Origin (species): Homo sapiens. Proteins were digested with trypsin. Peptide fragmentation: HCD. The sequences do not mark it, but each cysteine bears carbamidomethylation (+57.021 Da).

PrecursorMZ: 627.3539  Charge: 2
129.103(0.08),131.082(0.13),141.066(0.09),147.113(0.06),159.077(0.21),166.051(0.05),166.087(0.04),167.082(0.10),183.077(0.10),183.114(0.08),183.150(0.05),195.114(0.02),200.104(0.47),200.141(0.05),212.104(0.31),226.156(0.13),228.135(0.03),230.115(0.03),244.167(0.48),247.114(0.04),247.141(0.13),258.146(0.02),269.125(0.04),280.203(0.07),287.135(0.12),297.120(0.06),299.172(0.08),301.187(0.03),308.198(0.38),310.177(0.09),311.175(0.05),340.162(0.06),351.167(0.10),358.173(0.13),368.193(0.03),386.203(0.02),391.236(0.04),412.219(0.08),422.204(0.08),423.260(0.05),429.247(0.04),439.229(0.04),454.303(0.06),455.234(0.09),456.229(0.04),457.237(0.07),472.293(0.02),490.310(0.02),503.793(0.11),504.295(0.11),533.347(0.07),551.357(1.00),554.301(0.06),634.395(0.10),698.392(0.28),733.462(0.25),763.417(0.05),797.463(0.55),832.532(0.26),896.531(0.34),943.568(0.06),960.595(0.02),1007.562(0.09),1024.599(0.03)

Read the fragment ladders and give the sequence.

Precursor: m/z 627.3539; charge: 2+; neutral mass: 1252.693 Da.

y series, read from the C-terminus, beginning at water plus a proton (19.018):
y1 147.113: +128.095 = K
y2 244.167: +97.054 = P
y4 454.303: +210.136 = a gap, perhaps L/I + P
y5 551.357: +97.054 = P
y6 698.392: +147.035 = M(+15.99)
y7 797.463: +99.071 = V
y8 896.531: +99.068 = V
y9 1024.599: +128.068 = Q
MH+ minus the last y ion: 229.10 = a gap, perhaps Q + T

The b series goes from the N-terminus, and its starting value is a proton (1.007):
b2 159.077: +158.070 = a gap, perhaps A + S, or G + T
b3 230.115: +71.038 = A
b4 358.173: +128.058 = Q

What the steps support is <gap 158.070>AQVVM[Oxidation]P<gap 210.136>PK; they leave the rest open.

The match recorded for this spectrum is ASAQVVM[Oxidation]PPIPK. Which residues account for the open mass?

158.070 = AS (calculated 158.069)
210.136 = PI (calculated 210.137)
Calculated mass 1252.685 Da; observed 1252.693 Da.

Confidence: confident
Interpreted peaks: y1 = 147.113, y2 = 244.167, y4 = 454.303, y5 = 551.357, y6 = 698.392, y7 = 797.463, y8 = 896.531, y9 = 1024.599, b2 = 159.077, b3 = 230.115, b4 = 358.173, y1-H2O = 129.103, y2-H2O = 226.156, y6-CH4SO = 634.395, y7-CH4SO = 733.462, y8-CH4SO = 832.532, y9-CH4SO = 960.595, y9-NH3 = 1007.562, b2-H2O = 141.066, b3-H2O = 212.104, b4-H2O = 340.162, b5-H2O = 439.229, a2 = 131.082, internal PP = 195.114, internal AQ = 200.104, internal QV-CO = 200.141, internal QV = 228.135, internal VM[Oxidation] = 247.114, internal SAQ-H2O = 269.125, internal SAQ = 287.135, internal AQV = 299.172, internal PPI = 308.198, internal SAQV = 386.203, internal M[Oxidation]PPI = 455.234